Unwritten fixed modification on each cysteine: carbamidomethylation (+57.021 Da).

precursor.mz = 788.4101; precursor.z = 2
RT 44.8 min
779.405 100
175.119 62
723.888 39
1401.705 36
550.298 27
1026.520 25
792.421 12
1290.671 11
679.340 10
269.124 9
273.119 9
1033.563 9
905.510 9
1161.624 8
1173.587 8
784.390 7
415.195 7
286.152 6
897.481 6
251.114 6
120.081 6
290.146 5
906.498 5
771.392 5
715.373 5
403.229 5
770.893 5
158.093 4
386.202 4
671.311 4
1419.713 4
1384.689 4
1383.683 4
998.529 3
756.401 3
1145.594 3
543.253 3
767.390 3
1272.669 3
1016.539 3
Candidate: Q(deam)REQQLLEFLDR (firm)
Intensity explained: 94% | Bond coverage: 11 of 11 | From protein: Tetratricopeptide repeat protein 5 (TTC5, Q8N0Z6)
Fragment matches:
  779.41 parent-H2O^2
  175.12 y(1)
  723.89 y(11)^2
  1401.71 b(11)
  550.30 y(4)
  1026.52 b(8)
  792.42 y(6)
  1290.67 y(10)
  679.34 y(5)
  269.12 b(2)-NH3
  273.12 y(2)-NH3
  1033.56 y(8)
  905.51 y(7)
  1161.62 y(9)
  1173.59 b(9)
  784.39 b(6)
  415.20 b(3)
  286.15 b(2)
  897.48 b(7)
  120.08 Imm-F
  290.15 y(2)
  715.37 y(11)-NH3^2
  403.23 y(3)
  158.09 y(1)-NH3
  386.20 y(3)-NH3
  671.31 b(5)
  1384.69 b(11)-NH3
  1383.68 b(11)-H2O
  998.53 a(8)
  756.40 a(6)
  1145.59 a(9)
  543.25 b(4)
  1272.67 y(10)-H2O
  1016.54 y(8)-NH3

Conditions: Sample organism: Homo sapiens. The digest was prepared with trypsin. Dissociation method: HCD.